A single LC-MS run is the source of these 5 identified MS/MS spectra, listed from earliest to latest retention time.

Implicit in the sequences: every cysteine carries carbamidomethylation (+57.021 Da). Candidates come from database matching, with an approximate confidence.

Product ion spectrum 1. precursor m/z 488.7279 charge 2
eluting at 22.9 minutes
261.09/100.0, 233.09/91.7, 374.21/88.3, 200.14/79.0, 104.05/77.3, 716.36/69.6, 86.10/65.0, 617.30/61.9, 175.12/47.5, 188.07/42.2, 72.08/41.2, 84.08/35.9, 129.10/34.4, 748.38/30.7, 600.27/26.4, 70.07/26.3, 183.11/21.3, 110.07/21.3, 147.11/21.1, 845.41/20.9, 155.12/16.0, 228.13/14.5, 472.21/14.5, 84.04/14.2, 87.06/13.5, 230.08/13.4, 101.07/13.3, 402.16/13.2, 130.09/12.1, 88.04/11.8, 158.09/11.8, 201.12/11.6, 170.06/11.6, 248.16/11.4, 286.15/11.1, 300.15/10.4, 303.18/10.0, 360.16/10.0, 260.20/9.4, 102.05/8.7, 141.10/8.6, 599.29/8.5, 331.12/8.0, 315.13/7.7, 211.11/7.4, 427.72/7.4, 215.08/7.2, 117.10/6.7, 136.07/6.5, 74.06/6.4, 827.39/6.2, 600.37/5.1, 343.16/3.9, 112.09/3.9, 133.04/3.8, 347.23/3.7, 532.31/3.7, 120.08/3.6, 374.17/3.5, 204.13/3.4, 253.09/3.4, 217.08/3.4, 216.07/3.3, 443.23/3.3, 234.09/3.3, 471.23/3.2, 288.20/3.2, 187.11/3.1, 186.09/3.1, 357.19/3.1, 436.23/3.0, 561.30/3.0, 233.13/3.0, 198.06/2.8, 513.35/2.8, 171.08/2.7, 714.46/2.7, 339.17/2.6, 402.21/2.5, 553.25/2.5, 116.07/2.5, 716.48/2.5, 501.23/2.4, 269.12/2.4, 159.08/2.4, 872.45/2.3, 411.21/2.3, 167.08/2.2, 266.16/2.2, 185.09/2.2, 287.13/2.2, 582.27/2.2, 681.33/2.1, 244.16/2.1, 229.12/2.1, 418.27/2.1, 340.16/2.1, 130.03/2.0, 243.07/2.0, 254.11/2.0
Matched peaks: [(175.12, "y1+ +R"), (303.18, "y2+ +Q"), (374.21, "y3+ +A"), (617.30, "y5+ +QN[Deamidated]"), (716.36, "y6+ +V"), (845.41, "y7+ +E"), (261.09, "b2+ +ME"), (360.16, "b3+ +V"), (158.09, "y1-NH3+"), (286.15, "y2-NH3+"), (357.19, "y3-NH3+"), (471.23, "y4-H2O+"), (472.21, "y4-NH3+"), (600.27, "y5-NH3+"), (827.39, "y7-H2O+"), (233.09, "a2+"), (200.14, "internal VQ-CO"), (201.12, "internal EV-CO"), (211.11, "internal EV-H2O"), (228.13, "internal VQ"), (229.12, "internal EV"), (315.13, "internal QN[Deamidated]A"), (343.16, "internal VQN[Deamidated]"), (72.08, "Imm-V"), (84.04, "Imm-E-H2O"), (101.07, "Imm-Q"), (102.05, "Imm-E"), (104.05, "Imm-M"), (112.09, "Imm-R-NH3")]
What it could be:
#1 MEVQN[Deamidated]AQR [0.90]
#2 MEVQ[Deamidated]NAQR [0.05]
Same sequence; the site is what is uncertain.
Formula: C38H65N13O15S | Explained intensity: 59% | Bond coverage: 6 of 7 | Stretches of unproven order: Q4-N5

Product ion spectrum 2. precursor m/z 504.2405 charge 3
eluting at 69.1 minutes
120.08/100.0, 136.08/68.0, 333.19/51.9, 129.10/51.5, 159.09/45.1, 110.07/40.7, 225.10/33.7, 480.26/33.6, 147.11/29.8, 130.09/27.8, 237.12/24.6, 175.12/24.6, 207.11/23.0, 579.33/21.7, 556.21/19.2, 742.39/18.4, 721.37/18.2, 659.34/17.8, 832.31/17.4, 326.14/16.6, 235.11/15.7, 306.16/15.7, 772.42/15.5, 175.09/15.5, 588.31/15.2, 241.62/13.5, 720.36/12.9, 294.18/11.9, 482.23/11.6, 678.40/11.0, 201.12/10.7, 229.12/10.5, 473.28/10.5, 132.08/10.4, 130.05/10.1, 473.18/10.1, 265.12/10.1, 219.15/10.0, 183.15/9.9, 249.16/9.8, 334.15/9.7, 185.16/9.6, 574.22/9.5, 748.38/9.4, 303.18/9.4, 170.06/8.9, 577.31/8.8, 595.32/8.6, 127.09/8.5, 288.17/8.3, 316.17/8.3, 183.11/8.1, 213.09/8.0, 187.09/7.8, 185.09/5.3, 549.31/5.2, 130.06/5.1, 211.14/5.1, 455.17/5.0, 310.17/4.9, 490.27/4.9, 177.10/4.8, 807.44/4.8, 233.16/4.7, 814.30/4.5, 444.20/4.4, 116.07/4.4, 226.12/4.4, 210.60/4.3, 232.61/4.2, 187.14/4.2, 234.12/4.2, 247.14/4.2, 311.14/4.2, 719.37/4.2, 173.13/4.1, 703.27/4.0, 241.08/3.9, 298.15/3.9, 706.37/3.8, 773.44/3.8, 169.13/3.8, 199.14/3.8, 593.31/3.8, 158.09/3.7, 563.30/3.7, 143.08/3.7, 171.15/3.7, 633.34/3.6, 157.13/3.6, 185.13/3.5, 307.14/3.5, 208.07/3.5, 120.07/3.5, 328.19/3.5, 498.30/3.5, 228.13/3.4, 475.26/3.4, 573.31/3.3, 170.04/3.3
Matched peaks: [(147.11, "y1+ +K"), (333.19, "y2+ +W"), (480.26, "y3+ +F"), (579.33, "y4+ +V"), (678.40, "y5+ +V"), (807.44, "y6+ +E"), (225.10, "b2+ +SH"), (326.14, "b3+ +T"), (473.18, "b4+ +M[Oxidation]"), (574.22, "b5+ +T"), (703.27, "b6+ +E"), (832.31, "b7+ +E"), (129.10, "y1-H2O+"), (130.09, "y1-NH3+"), (316.17, "y2-NH3+"), (455.17, "b4-H2O+"), (556.21, "b5-H2O+"), (814.30, "b7-H2O+"), (171.15, "internal VV-CO"), (199.14, "internal VV"), (201.12, "internal EV-CO"), (219.15, "internal VF-CO"), (229.12, "internal EV"), (247.14, "internal VF"), (306.16, "internal FW-CO"), (310.17, "internal EVV-H2O"), (328.19, "internal EVV"), (334.15, "internal FW"), (475.26, "internal EVVF"), (110.07, "Imm-H"), (120.08, "Imm-F"), (159.09, "Imm-W")]
What it could be:
#1 SHTM[Oxidation]TEEVVFWK at M+1 [0.99]
Formula: C68H100N16O21S | Explained intensity: 51% | Bond coverage: 10 of 11 | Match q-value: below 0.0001 | Stretches of unproven order: S1-H2

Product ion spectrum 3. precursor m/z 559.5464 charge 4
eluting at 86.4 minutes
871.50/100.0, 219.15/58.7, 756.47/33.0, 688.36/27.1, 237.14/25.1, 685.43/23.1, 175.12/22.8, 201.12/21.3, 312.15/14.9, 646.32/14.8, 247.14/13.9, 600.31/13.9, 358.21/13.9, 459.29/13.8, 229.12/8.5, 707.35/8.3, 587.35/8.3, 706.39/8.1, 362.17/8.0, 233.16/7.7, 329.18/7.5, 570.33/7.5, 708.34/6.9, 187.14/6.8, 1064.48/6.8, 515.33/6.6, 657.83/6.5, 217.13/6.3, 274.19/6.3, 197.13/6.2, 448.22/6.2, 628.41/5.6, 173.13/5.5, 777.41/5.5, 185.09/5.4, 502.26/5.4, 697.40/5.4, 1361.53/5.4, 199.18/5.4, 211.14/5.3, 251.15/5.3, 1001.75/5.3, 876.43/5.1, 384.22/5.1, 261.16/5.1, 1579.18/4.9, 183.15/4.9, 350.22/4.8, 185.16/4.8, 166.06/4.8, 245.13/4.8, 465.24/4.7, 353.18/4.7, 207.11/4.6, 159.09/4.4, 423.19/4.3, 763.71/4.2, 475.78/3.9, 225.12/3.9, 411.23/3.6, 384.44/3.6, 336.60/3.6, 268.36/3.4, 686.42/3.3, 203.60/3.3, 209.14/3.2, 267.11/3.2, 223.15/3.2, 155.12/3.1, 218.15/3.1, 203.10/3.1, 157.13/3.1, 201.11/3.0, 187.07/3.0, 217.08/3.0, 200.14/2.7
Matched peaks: [(218.15, "y2+ +AK"), (459.29, "y4+ +IQ"), (587.35, "y5+ +Q"), (411.23, "y7++ +YA"), (237.14, "b2+ +VH"), (350.22, "b3+ +L"), (465.24, "b4+ +D"), (706.39, "b6+ +IQ"), (600.31, "b11++"), (707.35, "b13++ +VD"), (200.14, "y2-H2O+"), (201.12, "y2-NH3+"), (329.18, "y3-NH3+"), (570.33, "y5-NH3+"), (688.36, "b6-H2O+"), (209.14, "a2+")]
What it could be:
#1 VHLDIQVGEHAVDYAQIQAK at M+1 [0.90]
Formula: C99H156N28O31 | Explained intensity: 23% | Bond coverage: 9 of 19 | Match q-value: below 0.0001 | Stretches of unproven order: V1-H2, I5-Q6, V7-A11, V12-D13, Y14-A15, I17-Q18, A19-K20

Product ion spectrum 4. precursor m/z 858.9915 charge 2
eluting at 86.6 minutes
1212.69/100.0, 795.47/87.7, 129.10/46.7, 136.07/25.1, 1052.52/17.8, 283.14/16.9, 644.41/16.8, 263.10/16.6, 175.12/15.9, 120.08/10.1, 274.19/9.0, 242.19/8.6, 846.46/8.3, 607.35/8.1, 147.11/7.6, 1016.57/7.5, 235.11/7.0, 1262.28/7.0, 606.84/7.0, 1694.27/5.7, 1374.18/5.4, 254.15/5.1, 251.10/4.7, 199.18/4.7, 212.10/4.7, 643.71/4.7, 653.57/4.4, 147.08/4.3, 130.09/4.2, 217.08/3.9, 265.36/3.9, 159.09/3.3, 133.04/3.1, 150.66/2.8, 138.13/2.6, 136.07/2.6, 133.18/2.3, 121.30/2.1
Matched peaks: [(175.12, "y1+ +R"), (274.19, "y2+ +V"), (644.41, "y5+ +KLE"), (846.46, "y7+ +SD"), (1016.57, "y9+ +GL"), (1212.69, "y11+ +PV"), (606.84, "y11++"), (263.10, "b2+ +FD"), (235.11, "a2+"), (254.15, "internal PVG"), (120.08, "Imm-F")]
What it could be:
#1 FDIKPVGLSDKLEVR at M+1 [0.99]
Formula: C78H130N20O23 | Explained intensity: 41% | Bond coverage: 7 of 14 | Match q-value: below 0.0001 | Stretches of unproven order: F1-D2, I3-K4, P5-V6, G7-L8, S9-D10, K11-E13

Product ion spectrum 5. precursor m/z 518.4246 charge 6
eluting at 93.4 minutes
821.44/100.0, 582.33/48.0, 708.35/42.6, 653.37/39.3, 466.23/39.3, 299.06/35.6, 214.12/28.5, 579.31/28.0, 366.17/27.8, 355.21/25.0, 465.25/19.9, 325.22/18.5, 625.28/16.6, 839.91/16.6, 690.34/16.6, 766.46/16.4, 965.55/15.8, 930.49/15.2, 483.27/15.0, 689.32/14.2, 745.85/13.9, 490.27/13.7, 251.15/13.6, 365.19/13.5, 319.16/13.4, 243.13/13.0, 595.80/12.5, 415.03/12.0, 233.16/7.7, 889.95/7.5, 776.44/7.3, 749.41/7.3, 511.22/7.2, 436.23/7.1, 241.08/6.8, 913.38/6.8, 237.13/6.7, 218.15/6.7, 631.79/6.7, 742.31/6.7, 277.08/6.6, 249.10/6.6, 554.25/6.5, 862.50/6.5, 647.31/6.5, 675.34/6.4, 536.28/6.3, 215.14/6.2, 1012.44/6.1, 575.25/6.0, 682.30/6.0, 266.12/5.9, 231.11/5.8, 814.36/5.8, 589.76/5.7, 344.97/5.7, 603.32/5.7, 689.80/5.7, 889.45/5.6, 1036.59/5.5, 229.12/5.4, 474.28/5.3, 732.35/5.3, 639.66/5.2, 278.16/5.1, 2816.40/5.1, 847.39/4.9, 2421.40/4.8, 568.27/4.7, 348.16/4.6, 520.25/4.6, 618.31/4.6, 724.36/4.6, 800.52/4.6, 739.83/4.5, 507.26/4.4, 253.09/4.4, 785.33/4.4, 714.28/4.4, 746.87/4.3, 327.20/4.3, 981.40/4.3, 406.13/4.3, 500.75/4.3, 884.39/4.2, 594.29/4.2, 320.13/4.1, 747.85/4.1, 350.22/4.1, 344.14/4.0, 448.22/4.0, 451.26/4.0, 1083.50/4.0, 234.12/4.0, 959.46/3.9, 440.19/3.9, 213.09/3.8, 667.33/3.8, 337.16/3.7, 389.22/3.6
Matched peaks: [(218.15, "y2+ +AK"), (355.21, "y3+ +H"), (483.27, "y4+ +Q"), (582.33, "y5+ +V"), (653.37, "y6+ +A"), (766.46, "y7+ +L"), (965.55, "y9+ +AQ"), (1036.59, "y10+ +A"), (839.91, "y16++"), (889.45, "y17++ +V"), (389.22, "b3+ +KIM[Oxidation]"), (647.31, "b5+ +EE"), (466.23, "y4-NH3+"), (325.22, "b3-CH4SO+"), (337.16, "internal QHA"), (344.14, "internal DID"), (350.22, "internal IHV"), (365.19, "internal VQH"), (366.17, "internal DIH"), (406.13, "internal M[Oxidation]EE"), (436.23, "internal AVQH"), (889.95, "y17++ M+1")]
What it could be:
#1 KIM[Oxidation]EESDIDIHVADGFDHAAQLAVQHAK at M+1 [0.90]
Formula: C134H210N38O45S | Explained intensity: 31% | Bond coverage: 12 of 27 | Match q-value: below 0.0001 | Stretches of unproven order: K1-M3, S6-H11, A13-H18, A20-Q21, A27-K28

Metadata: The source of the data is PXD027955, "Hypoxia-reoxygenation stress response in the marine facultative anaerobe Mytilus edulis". Origin (species): Mytilus edulis. Recorded for this sample: material: digestive gland mitochondria; extract: phosphoprotein enrichment; treatment: normoxic control. Proteins were cut into peptides with trypsin. MS/MS acquired on Q Exactive.